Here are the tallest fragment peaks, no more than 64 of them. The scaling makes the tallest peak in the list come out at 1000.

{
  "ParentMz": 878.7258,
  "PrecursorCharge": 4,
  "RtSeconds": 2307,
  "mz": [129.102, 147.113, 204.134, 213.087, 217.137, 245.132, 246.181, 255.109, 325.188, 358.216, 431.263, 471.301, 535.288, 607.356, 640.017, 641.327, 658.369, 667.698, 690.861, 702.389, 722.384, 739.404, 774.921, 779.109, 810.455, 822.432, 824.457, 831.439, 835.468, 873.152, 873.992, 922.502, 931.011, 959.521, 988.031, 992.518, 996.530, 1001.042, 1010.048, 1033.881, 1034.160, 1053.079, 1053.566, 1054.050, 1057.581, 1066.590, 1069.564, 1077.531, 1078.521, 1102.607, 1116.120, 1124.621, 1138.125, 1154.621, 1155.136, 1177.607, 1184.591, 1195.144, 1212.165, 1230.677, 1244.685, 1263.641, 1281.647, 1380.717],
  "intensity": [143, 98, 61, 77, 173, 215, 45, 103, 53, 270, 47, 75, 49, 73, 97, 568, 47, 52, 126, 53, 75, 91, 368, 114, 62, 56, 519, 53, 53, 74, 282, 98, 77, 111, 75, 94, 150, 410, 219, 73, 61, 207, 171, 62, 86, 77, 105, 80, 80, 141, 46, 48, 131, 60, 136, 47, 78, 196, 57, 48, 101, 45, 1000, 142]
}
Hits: {"MLLIGKPAPHFSANAVVNGTIVPDFSLDQFKGK": "firm, 99%"}
Formula: C162H255N41O44S; Calculated mass: 3510.8697 Da; Matched intensity: 68%; Bonds covered: 20 of 32; Protein match: Alkyl hydroperoxide reductase/ Thiol specific antioxidant/ Mal allergen (Amuc_1321, B2UKM2); Protein positions: 1-33; Protein's organism: Akkermansia muciniphila; Measured neutral mass: 3510.874 Da
Fragment assignments: {"129.102": "y1-H2O", "147.113": "y1", "204.134": "y2", "213.087": "PD internal", "217.137": "a2", "245.132": "b2", "358.216": "b3", "471.301": "b4", "535.288": "y9^2", "607.356": "y5", "640.017": "b19^3", "641.327": "y11^2", "690.861": "y12^2", "722.384": "y6", "739.404": "b14^2", "774.921": "b15^2", "824.457": "b16^2", "835.468": "y7", "873.992": "b17^2", "922.502": "y8", "931.011": "b18^2", "959.521": "b19^2", "1001.042": "b20-H2O^2", "1010.048": "b20^2", "1057.581": "b21-H2O^2", "1066.590": "b21^2", "1069.564": "y9", "1116.120": "b22^2", "1184.591": "y10", "1263.641": "y11-H2O", "1281.647": "y11", "1380.717": "y12"}

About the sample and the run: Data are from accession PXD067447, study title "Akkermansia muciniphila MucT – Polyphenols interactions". Sampled organism(s): Akkermansia muciniphila ATCC BAA-835. Proteins were cut into peptides with trypsin. Acquired on Orbitrap Exploris 480 with HCD.